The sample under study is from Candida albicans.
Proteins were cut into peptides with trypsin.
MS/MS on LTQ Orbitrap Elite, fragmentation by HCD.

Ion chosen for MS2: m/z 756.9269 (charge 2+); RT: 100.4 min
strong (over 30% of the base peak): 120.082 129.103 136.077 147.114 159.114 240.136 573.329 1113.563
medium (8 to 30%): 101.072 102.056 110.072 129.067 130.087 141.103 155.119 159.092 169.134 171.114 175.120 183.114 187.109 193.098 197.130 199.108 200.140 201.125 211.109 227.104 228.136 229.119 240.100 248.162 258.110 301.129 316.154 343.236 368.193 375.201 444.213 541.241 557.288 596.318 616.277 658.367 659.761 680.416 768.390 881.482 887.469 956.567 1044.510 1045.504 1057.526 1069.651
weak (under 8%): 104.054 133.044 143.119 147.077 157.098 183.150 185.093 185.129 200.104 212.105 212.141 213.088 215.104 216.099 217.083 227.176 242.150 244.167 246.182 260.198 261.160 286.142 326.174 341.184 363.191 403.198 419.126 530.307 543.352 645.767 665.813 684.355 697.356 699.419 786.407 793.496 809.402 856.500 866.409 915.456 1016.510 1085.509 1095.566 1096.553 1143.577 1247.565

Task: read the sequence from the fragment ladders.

The precursor is at m/z 756.9269, its charge is 2+, and its neutral mass is 1511.839 Da.

y series, read from the C-terminus, starting from water plus a proton (19.018):
y1 147.114: +128.096 = K
y2 246.182: +99.068 = V
y3 343.236: +97.054 = P
y5 543.352: +200.116 = tentatively L/I + S, or T + V, order unknown
y6 680.416: +137.064 = H
y7 793.496: +113.080 = L/I
y8 956.567: +163.071 = Y
y9 1069.651: +113.084 = L/I
From the last y ion up to MH+: 443.20 = a stretch of undetermined residues

b ions, from the N-terminus, starting at a proton (1.007):
b2 187.109: +186.102 = tentatively S + V, order unknown
b3 316.154: +129.045 = E
b4 444.213: +128.059 = Q
b5 557.288: +113.075 = L/I
b? 1057.526: +500.238 = a stretch of undetermined residues

Across the two ladders, b 1057.526 to the complement of y 543.352: 87.02 = S
Across the two ladders, b 1057.526 to the complement of y 343.236: 113.09 = L/I

These singly charged ions give only part of the sequence: [186.102 Da]EQLYLHSLPVK. I and L are not distinguished.

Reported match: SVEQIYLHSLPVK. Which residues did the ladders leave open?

SV weighs 186.100, for the gap of 186.102.
Calculated mass 1511.835 Da; observed 1511.839 Da.

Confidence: 0.99
Explained peaks: 147.11 -> y1; 246.18 -> y2; 343.24 -> y3; 543.35 -> y5; 680.42 -> y6; 793.50 -> y7; 956.57 -> y8; 1069.65 -> y9; 187.11 -> b2; 316.15 -> b3; 444.21 -> b4; 557.29 -> b5; 1057.53 -> b9; 129.10 -> y1-H2O; 130.09 -> y1-NH3; 159.11 -> a2; 101.07 -> immonium Q; 102.06 -> immonium E; 110.07 -> immonium H; 136.08 -> immonium Y